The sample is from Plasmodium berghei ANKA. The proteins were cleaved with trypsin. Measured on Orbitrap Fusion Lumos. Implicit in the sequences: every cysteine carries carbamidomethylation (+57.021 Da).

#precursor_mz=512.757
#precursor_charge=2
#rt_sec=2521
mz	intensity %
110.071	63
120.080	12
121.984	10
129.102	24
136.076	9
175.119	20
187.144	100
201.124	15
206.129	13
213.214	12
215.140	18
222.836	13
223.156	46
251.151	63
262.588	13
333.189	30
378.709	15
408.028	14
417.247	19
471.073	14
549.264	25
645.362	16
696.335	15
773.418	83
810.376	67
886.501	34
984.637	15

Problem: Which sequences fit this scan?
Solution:
1. TLNFTDGTR, very strong, 99%

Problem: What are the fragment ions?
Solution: 120.08 (F immonium) | 175.12 (y_1) | 187.14 (a_2) | 215.14 (b_2) | 333.19 (y_3) | 549.26 (y_5) | 696.34 (y_6) | 810.38 (y_7)
Apparently also in the isolation window: HLQIDIER/2 at m/z 512.28, with 251.15 (b_2) | 417.25 (y_3) | 645.36 (y_5) | 773.42 (y_6) | 886.50 (y_7)